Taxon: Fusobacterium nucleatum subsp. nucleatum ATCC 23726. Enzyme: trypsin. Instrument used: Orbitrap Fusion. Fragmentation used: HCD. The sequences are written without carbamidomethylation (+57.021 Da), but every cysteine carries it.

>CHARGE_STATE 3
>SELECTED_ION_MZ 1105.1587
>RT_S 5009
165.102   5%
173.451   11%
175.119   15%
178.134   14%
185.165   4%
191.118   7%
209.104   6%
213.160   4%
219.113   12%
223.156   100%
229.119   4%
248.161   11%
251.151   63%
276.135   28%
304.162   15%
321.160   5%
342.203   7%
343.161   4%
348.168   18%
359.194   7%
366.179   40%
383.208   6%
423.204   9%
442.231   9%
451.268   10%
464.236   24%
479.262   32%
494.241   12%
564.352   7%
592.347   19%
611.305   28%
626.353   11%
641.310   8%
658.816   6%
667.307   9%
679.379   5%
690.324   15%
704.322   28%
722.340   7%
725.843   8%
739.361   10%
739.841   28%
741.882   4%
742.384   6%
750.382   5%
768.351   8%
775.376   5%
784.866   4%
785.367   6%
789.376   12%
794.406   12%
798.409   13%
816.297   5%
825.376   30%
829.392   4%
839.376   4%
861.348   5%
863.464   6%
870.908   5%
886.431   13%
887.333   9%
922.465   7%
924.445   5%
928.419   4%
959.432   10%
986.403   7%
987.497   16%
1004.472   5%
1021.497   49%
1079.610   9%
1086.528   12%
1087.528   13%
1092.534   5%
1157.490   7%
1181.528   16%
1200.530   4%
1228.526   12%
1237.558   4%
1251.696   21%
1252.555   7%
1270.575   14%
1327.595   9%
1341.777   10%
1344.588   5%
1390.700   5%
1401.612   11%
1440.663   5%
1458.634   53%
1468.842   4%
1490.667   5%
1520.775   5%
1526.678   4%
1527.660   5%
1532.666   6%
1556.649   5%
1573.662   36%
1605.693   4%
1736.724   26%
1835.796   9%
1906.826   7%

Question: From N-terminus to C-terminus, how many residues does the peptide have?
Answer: Its length is 29 residues.

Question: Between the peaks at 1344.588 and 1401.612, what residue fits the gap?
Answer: A residue mass of 57.021, that of glycine (G), matches the observed gap of 57.024.

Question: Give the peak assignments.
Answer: 223.16 is a2, 251.15 is b2, 1458.63 is y13, 1021.50 is y9, 366.18 is b3, 1573.66 is y14, 479.26 is b4, 825.38 is y7, 704.32 is b12 2+, 739.84 is b13 2+, 1736.72 is y15, 592.35 is b5, 348.17 is b3-H2O, 1181.53 is y10, 304.16 is y2, 175.12 is y1, 1270.58 is b11, 794.41 is b7, 789.38 is b14 2+, 1401.61 is y12, 451.27 is a4, 667.31 is y5, 1835.80 is y16, 442.23 is internal PVGTS, 768.35 is y6, 922.47 is b8, 1252.56 is b11-H2O, 1906.83 is y17, 564.35 is a5, 342.20 is internal IDL, 209.10 is internal HA, 679.38 is b6, 1556.65 is y14-NH3, 1344.59 is y11, 924.45 is y8, 1004.47 is y9-NH3, 870.91 is b15 2+, 1092.53 is b10-H2O, 229.12 is internal ID, 928.42 is b16 2+

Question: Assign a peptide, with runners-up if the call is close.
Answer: HIDLLSDQTSCHAVYDGGYCPVGTSFEER (very strong)

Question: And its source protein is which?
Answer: Urocanate hydratase (hutU, D5RDU2), residues 339 to 367.